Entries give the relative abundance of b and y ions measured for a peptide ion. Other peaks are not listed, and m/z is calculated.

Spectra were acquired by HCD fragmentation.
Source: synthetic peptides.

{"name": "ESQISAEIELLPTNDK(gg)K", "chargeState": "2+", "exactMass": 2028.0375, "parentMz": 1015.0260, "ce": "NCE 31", "mz": [345.1405, 389.2507, 458.2245, 504.2776, 545.2566, 616.2937, 618.3206, 719.3682, 745.3363, 816.4210, 858.4203, 929.5051, 987.4630, 1042.5891, 1100.5470, 1171.6317, 1284.7158, 1413.7584, 1484.7955, 1571.8275], "intensity": [210, 150, 60, 40, 40, 40, 60, 20, 90, 999, 40, 230, 70, 100, 40, 180, 110, 70, 60, 100], "assignment": ["b3", "y2", "b4", "y3", "b5", "b6", "y4", "y5", "b7", "y6", "b8", "y7", "b9", "y8", "b10", "y9", "y10", "y11", "y12", "y13"]}

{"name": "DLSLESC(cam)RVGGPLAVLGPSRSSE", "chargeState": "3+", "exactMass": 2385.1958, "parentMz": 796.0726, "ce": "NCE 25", "mz": [148.0604, 229.1183, 316.1503, 331.6588, 416.7116, 558.2770, 662.3104, 692.8481, 719.3318, 728.3666, 777.9009, 832.4159, 914.9703, 931.4843, 979.4916, 1002.5214, 1060.5092, 1079.5497], "intensity": [125, 166, 83, 83, 83, 42, 500, 166, 999, 416, 208, 458, 125, 166, 83, 83, 42, 42], "assignment": ["y1", "b2", "b3", "y6++", "y8++", "b5", "y6", "b13++", "y7", "b14++", "b15++", "y8", "y18++", "y9", "y19++", "y10", "b9", "y21++"]}

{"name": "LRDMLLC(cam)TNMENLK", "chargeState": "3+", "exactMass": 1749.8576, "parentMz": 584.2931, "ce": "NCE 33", "mz": [147.1128, 258.6336, 260.1969, 270.1924, 315.1756, 371.7177, 374.2398, 385.2194, 503.2824, 505.2257, 516.2599, 629.3439, 634.3229, 742.4280, 748.3658, 849.4135, 902.4587, 1009.4442, 1117.5493, 1122.5282], "intensity": [130, 20, 80, 20, 30, 30, 130, 90, 170, 40, 290, 999, 220, 559, 220, 310, 80, 170, 20, 20], "assignment": ["y1", "b4++", "y2", "b2", "b5++", "b6++", "y3", "b3", "y4", "y8++", "b4", "b5", "y5", "b6", "y6", "y7", "b7", "y8", "b9", "y9"]}